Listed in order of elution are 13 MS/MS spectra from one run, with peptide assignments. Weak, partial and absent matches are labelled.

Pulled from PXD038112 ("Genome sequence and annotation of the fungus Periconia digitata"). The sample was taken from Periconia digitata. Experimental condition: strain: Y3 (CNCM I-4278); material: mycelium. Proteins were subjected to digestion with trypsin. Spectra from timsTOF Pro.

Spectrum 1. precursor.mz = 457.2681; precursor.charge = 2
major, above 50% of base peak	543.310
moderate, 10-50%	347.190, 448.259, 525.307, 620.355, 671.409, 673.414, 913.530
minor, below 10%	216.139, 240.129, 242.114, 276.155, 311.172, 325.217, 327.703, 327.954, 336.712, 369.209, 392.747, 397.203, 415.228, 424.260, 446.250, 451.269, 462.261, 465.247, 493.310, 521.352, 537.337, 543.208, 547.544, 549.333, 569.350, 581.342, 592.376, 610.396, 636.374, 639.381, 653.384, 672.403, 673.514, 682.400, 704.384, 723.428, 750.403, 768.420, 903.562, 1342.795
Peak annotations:
m/z 543.31: y5
m/z 671.41: y6
m/z 913.53: prec
m/z 347.19: y3
m/z 448.26: prec-H2O(2+)
m/z 750.40: b7-NH3
m/z 397.20: internal PVAE
m/z 392.75: y7(2+)
m/z 549.33: b5-H2O
m/z 276.16: y2
Sequence: ELKPVAEK [almost certain]
Theoretical neutral mass: 912.5280 Da
Precursor error: -7.0 ppm
Explained intensity: 50%

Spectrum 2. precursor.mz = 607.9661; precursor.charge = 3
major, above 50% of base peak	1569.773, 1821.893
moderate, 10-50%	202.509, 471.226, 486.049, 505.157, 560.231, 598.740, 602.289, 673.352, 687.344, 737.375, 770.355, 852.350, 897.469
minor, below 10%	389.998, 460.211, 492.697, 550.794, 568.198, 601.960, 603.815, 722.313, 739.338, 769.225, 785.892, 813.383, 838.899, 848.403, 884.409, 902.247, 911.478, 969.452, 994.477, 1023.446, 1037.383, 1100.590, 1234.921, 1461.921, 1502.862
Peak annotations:
m/z 1821.89: prec
m/z 673.35: y6
m/z 602.29: prec-NH3(3+)
m/z 687.34: y13(2+)
m/z 1100.59: y10
m/z 460.21: y4-NH3
m/z 550.79: y10(2+)
m/z 722.31: b7
m/z 601.96: prec-H2O(3+)
Sequence: DHPVGTDEGLKPVESNK [about even]

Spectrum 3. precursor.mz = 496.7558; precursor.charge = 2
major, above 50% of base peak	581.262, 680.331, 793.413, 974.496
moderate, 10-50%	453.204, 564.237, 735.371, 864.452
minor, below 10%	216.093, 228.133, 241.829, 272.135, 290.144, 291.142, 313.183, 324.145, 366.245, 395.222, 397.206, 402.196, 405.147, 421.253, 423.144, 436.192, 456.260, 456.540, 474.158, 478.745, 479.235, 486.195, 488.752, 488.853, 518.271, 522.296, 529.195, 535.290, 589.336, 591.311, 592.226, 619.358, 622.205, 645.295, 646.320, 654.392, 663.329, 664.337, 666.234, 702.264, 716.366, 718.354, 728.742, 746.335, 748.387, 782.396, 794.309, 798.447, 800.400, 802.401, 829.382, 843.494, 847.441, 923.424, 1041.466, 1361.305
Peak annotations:
m/z 793.41: y6
m/z 680.33: y5
m/z 581.26: y4
m/z 864.45: y7
m/z 453.20: y3
m/z 564.24: y4-NH3
m/z 395.22: b4-NH3
m/z 522.30: b5-H2O
m/z 313.18: b3
m/z 800.40: b7-H2O
m/z 290.14: y2
m/z 397.21: y6(2+)
m/z 272.14: y2-H2O
m/z 228.13: internal VQ
Sequence: QALVQYDR [almost certain]
Theoretical neutral mass: 991.5087 Da
Precursor error: -11.7 ppm
Explained intensity: 61%

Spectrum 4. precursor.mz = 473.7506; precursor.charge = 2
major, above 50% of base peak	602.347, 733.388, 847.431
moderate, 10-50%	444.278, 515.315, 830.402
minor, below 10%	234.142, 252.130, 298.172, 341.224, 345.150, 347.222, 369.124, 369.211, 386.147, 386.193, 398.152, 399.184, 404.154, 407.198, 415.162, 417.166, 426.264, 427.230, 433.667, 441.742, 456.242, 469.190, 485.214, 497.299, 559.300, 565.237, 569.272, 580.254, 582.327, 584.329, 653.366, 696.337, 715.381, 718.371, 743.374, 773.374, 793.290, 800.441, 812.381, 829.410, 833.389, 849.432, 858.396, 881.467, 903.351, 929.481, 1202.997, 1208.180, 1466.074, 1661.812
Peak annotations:
m/z 733.39: y7
m/z 847.43: y8
m/z 602.35: y6
m/z 515.32: y5
m/z 444.28: y4
m/z 830.40: y8-NH3
m/z 715.38: y7-H2O
m/z 415.16: b4-NH3
m/z 584.33: y6-H2O
m/z 234.14: y2
m/z 426.26: y4-H2O
m/z 485.21: b5-H2O
m/z 345.15: b3
m/z 829.41: y8-H2O
m/z 404.15: internal NMSA
m/z 497.30: y5-H2O
m/z 298.17: internal PLS
m/z 369.21: internal SAPL
m/z 696.34: b7-NH3
m/z 347.22: y3
Sequence: VNMSAPLSK [almost certain]
Theoretical neutral mass: 945.4954 Da
Precursor error: -9.2 ppm
Explained intensity: 82%

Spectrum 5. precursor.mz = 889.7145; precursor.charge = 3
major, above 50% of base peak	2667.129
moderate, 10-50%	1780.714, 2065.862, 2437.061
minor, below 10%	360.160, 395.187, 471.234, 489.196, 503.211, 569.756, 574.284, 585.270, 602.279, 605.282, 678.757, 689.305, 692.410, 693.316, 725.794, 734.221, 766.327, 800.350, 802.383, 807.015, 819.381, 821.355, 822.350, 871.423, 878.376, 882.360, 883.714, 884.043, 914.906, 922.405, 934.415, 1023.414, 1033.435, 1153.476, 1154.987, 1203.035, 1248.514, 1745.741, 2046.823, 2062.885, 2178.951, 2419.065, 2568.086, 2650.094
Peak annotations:
m/z 2667.13: prec
m/z 2065.86: y19
m/z 2437.06: y22
m/z 884.04: prec-NH3(3+)
m/z 2178.95: y20
m/z 1033.44: y19(2+)
m/z 602.28: b5
m/z 2062.89: b18
m/z 2568.09: y23
m/z 1745.74: b15
m/z 574.28: a5
m/z 922.41: y9
m/z 360.16: b3
m/z 2419.07: y22-H2O
m/z 914.91: b16-H2O(2+)
m/z 883.71: prec-H2O(3+)
m/z 489.20: b4
m/z 1023.41: b18-NH3(2+)
m/z 503.21: internal MEEL
m/z 605.28: y6
m/z 1248.51: y12-H2O
m/z 821.36: y8
m/z 1153.48: b21(2+)
Sequence: VMEELPTDDKNEENTTESGDASQK [highly likely]
Theoretical neutral mass: 2666.1501 Da
Precursor error: -10.7 ppm
Explained intensity: 80%

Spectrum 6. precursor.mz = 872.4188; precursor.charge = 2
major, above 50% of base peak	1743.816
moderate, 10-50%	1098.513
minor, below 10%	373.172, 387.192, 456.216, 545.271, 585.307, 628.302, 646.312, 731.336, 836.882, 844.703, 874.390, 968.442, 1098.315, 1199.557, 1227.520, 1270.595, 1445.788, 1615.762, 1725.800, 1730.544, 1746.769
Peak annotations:
m/z 1743.82: prec
m/z 1098.51: y12
m/z 646.31: b7
m/z 1270.60: y14
m/z 1615.76: y17
m/z 1199.56: y13
m/z 387.19: y3
m/z 628.30: b7-H2O
m/z 731.34: y7
m/z 545.27: b6
m/z 836.88: y18(2+)
m/z 456.22: b5-H2O
Sequence: AGPFTATPGGGVAASDPDR [highly likely]
Theoretical neutral mass: 1742.8224 Da
Precursor error: +0.4 ppm
Explained intensity: 86%

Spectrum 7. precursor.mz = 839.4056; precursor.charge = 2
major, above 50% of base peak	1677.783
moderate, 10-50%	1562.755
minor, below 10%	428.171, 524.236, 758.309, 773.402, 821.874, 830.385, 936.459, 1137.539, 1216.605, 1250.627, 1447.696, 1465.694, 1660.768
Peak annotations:
m/z 1677.78: prec
m/z 1562.76: y13
m/z 1137.54: y9
m/z 1465.69: y12
m/z 773.40: y6
m/z 830.39: prec-H2O(2+)
m/z 1250.63: y10
m/z 1447.70: y12-H2O
m/z 428.17: b4
m/z 936.46: y7
m/z 524.24: b5-NH3
Sequence: DPNTLSNYHNFVTR [highly likely]
Theoretical neutral mass: 1676.7907 Da
Precursor error: +3.6 ppm
Explained intensity: 91%

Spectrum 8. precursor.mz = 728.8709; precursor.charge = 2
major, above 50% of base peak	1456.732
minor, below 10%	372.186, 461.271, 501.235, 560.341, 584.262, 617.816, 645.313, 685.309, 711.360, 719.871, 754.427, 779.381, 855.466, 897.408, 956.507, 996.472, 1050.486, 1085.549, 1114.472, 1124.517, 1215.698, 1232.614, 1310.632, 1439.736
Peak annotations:
m/z 1456.73: prec
m/z 855.47: y8
m/z 956.51: y9
m/z 754.43: y7
m/z 1232.61: y11
m/z 719.87: prec-H2O(2+)
m/z 1085.55: y10
m/z 461.27: y4
m/z 1310.63: b12
m/z 897.41: b8
m/z 996.47: b9
m/z 501.24: b4
m/z 372.19: b3
m/z 1124.52: b10
m/z 685.31: b6-H2O
m/z 560.34: y5
m/z 584.26: b5-H2O
Sequence: (pyro)-QIFETTGHVQSVK [almost certain]
Theoretical neutral mass: 1455.7358 Da
Precursor error: -5.9 ppm
Explained intensity: 91%

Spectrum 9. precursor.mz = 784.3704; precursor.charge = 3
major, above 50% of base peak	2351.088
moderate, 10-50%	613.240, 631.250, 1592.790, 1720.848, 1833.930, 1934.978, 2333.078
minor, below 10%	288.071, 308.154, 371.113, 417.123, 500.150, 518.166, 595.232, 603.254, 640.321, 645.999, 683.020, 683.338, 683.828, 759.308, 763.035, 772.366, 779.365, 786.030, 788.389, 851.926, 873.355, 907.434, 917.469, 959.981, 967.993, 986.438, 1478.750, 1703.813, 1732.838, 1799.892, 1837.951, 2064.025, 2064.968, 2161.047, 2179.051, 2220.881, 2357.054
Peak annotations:
m/z 2351.09: prec
m/z 1720.85: y16
m/z 1934.98: y18
m/z 1592.79: y15
m/z 1833.93: y17
m/z 613.24: b6-H2O
m/z 631.25: b6
m/z 967.99: y18(2+)
m/z 2179.05: y20
m/z 1703.81: y16-NH3
m/z 1478.75: y14
m/z 917.47: y17(2+)
m/z 518.17: b5
m/z 2064.03: y19
m/z 683.34: y13(2+)
m/z 759.31: b7
m/z 417.12: b4
m/z 873.36: b8
m/z 2161.05: y20-H2O
m/z 603.25: a6
m/z 788.39: y15-NH3(2+)
m/z 986.44: b9
m/z 851.93: y16-H2O(2+)
Sequence: GDDETIQNLSATELDHHLSAGK [highly likely]
Theoretical neutral mass: 2350.1037 Da
Precursor error: -6.1 ppm
Explained intensity: 78%

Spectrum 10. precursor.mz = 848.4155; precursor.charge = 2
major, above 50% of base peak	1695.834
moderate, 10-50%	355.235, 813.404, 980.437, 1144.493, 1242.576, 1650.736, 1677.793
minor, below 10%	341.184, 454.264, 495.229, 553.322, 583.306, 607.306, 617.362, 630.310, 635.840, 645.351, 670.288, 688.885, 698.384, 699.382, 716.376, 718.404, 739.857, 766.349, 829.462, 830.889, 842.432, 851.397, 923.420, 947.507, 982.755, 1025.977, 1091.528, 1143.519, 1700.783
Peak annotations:
m/z 1695.83: prec
m/z 980.44: y9
m/z 1242.58: y11
m/z 1143.52: y10
m/z 842.43: b9-H2O
m/z 454.26: b5
m/z 923.42: y8
m/z 341.18: b4
m/z 698.38: b7-H2O
Sequence: APATIVYGSNDLGFDR [highly likely]
Theoretical neutral mass: 1694.8264 Da
Precursor error: -5.9 ppm
Explained intensity: 49%

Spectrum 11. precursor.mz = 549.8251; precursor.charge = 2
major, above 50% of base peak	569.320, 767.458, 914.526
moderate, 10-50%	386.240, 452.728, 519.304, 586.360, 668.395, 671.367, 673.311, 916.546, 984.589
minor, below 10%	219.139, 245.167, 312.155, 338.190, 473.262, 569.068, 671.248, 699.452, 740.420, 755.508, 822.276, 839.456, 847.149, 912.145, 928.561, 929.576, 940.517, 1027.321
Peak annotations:
m/z 914.53: y8
m/z 569.32: y5
m/z 767.46: y7
m/z 668.40: y6
m/z 312.16: internal VPD
Sequence: AIFVVPDLPK [highly likely]
Theoretical neutral mass: 1097.6485 Da
Precursor error: -11.7 ppm
Explained intensity: 60%

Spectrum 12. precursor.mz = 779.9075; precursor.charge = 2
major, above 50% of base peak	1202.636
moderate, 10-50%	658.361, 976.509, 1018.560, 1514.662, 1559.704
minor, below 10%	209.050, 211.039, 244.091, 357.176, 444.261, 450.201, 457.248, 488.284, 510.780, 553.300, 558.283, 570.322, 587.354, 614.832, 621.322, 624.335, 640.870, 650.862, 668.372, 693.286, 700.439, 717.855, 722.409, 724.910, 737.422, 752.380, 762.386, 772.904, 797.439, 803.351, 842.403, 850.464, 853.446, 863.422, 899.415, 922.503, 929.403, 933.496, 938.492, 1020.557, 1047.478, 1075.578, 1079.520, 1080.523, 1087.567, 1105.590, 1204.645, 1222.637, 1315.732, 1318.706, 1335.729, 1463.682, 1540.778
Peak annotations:
m/z 1202.64: y12
m/z 1018.56: y10
m/z 658.36: y13(2+)
m/z 244.09: b2
m/z 357.18: b3
m/z 1105.59: y11
m/z 850.46: y8
m/z 1315.73: y13
m/z 762.39: b8-H2O
m/z 722.41: y6
m/z 1087.57: y11-H2O
m/z 553.30: y11(2+)
Sequence: DQLPSPAAGVFDTLK [highly likely]
Theoretical neutral mass: 1557.8039 Da
Precursor error: -2.2 ppm
Explained intensity: 56%

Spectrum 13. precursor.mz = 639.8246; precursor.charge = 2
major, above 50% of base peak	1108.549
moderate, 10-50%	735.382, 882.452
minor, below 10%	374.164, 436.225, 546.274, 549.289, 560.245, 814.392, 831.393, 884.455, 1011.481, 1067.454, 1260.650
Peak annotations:
m/z 1108.55: y9
m/z 882.45: y7
m/z 735.38: y6
m/z 1011.48: y8
m/z 546.27: y9-NH3(2+)
m/z 560.25: internal PEFW
m/z 436.23: y4
Sequence: GIPEFWLSAMK [almost certain]
Theoretical neutral mass: 1277.6478 Da
Precursor error: -10.3 ppm
Explained intensity: 93%